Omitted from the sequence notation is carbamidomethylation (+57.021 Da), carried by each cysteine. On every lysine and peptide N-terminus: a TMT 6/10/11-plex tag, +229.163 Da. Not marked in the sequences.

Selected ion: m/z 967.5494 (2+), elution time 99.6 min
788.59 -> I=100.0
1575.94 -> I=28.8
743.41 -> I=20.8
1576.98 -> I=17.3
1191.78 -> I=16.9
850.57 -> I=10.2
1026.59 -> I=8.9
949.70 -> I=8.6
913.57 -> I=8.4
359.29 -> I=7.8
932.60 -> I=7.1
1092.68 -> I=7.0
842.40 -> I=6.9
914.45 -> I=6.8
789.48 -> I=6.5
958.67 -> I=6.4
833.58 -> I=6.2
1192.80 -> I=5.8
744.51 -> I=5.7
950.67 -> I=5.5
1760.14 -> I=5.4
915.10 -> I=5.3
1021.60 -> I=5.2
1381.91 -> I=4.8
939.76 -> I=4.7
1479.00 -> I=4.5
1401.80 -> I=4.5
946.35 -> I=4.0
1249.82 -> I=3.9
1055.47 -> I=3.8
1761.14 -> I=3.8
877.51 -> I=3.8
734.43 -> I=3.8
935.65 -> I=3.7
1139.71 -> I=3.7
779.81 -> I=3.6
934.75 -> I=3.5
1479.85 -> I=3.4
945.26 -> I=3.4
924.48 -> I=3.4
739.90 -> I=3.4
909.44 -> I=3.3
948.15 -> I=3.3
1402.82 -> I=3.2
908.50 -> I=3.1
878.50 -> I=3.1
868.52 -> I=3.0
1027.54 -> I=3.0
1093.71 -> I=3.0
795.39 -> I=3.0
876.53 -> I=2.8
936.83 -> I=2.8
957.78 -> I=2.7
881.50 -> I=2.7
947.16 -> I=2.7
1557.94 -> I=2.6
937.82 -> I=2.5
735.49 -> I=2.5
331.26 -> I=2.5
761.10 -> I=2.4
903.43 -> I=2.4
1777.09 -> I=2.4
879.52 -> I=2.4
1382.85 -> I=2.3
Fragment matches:
- 743.41: y7
- 913.57: y9 +AV
- 1026.59: y10 +L
- 1139.71: y11 +L
- 1381.91: y14 +GGQ
- 1479.00: y15 +P
- 1575.94: y16 +P
- 788.59: y16++
- 359.29: b1 +E
- 795.39: b6
- 908.50: b7 +L
- 1021.60: b8 +L
- 1092.68: b9 +A
- 1191.78: b10 +V
- 1760.14: b16
- 1249.82: y12-H2O
- 1557.94: y16-H2O
- 331.26: a1
- 958.67: p-H2O++
- 744.51: y7 isotope
- 1027.54: y10 isotope
- 1093.71: b9 isotope
- 1192.80: b10 isotope
- 1382.85: y14 isotope
- 1479.85: y15 isotope
- 1576.98: y16 isotope
- 1761.14: b16 isotope
Potential peptides:
1. EPPGGQLLAVPAVSVDR (high, 99%)
PTMs: only the fixed ones | Elemental formula: C83[13C]4H145N22[15N]O26 | Calculated monoisotopic mass: 1933.0836 Da | Precursor mass error: +0.4 ppm | Intensity explained: 65% | Bonds covered: 9 of 16 | Protein match: CDK2-associated and cullin domain-containing protein 1 (CACUL1, Q86Y37) | Residues: 51-67 | Taxon: Homo sapiens | Residues the ladder does not order: G4-Q6, P11-D16

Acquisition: Source species: Homo sapiens. Sample details: material: GFP-trap pulldown from cultured cells; treatment: GFP-trap pull-down; method: TMT 10plex, high-pH fractionated, SPS-MS3, Proteome Discoverer result file. Digestion protease: trypsin. Note that fragmentation was by CID. Fragments were measured at unit resolution, so match them within 0.5 m/z.